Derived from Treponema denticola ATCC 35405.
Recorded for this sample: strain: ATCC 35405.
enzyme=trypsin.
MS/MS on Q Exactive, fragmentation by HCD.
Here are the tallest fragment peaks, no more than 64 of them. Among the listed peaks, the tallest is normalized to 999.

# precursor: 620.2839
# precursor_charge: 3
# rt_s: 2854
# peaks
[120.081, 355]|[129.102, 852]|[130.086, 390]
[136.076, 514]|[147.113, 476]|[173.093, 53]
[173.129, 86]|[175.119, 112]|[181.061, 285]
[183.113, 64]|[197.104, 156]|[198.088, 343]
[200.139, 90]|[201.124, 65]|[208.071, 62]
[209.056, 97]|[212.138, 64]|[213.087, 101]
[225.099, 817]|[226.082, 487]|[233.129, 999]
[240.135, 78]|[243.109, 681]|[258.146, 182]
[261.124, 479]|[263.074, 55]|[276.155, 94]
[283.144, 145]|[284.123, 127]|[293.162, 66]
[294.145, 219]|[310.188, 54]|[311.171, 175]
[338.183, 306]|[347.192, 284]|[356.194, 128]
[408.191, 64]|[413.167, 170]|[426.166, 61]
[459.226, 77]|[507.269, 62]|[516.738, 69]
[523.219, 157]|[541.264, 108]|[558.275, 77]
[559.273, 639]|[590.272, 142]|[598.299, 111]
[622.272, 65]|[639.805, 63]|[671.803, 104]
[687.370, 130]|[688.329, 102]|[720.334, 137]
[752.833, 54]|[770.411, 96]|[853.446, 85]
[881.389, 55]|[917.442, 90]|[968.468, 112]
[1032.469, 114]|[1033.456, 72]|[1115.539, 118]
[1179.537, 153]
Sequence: QNIPYFDM(+15.99)M(+15.99)KPDAEK (prob. 0.99)
Formula: C81H123N19O27S2
Share of listed intensity explained: 73%
Bond coverage: 8 of 14
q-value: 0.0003
From protein: Iron compound ABC transporter, periplasmic iron compound-binding protein, putative (TDE_2234, Q73KI4)
Organism: Treponema denticola
Fragment ions: internal PY-CO 233.129, y1-H2O 129.102, b2-H2O 225.099, b2 243.109, y5 559.273, immonium Y 136.076, b2-NH3 226.082, internal PY 261.124, y1 147.113, y1-NH3 130.086, immonium F 120.081, b3-H2O 338.183, y3 347.192, y2-H2O 258.146, internal PDAE 413.167, internal PYFD 523.219, y10-CH4SO 1179.537, y10-CH4SO++ 590.272, y6 687.370, b3 356.194, internal PDA 284.123, y9-CH4SO 1032.469, b5-H2O 598.299, y5-H2O 541.264, internal PD 213.087, y7-CH4SO 770.411, y2 276.155, y8-CH4SO 917.442, y10++ 622.272, internal PYF 408.191, internal YFD 426.166